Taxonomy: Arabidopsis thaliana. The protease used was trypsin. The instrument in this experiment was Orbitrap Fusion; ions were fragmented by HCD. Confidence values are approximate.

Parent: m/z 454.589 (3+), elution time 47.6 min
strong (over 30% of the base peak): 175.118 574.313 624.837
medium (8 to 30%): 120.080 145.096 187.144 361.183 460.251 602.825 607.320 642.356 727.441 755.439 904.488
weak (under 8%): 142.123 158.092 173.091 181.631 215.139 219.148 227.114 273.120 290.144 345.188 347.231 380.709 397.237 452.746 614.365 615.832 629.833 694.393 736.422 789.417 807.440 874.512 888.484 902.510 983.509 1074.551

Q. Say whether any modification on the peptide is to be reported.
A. None to report.

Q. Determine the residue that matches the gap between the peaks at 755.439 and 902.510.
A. Gap of 147.071 observed, consistent with residue mass 147.068 for phenylalanine (F).

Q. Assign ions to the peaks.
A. y1 +R 175.118, y2 +D 290.144, y3 +A 361.183, y4 +V 460.251, y5 +F 607.320, y7 +SI 807.440, y8 +P 904.488, y8++ 452.746, y10++ +SR 574.313, y11++ +T 624.837, b2 +IT 215.139, b6 642.356, b7 +I 755.439, b8 +F 902.510, y1-NH3 158.092, y2-NH3 273.120, y7-H2O 789.417, y11-H2O++ 615.832, a2 187.144, a6 614.365, a7 727.441, a8 874.512, internal-TSR 345.188, immonium F 120.080

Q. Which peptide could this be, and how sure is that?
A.
- ITSRPSIFVADR (99%)

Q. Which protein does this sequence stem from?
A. Cytochrome P450 (At1g64950, A0A5S9WSE9), residues 74 to 85; the same sequence is also encoded elsewhere (other genes: 2).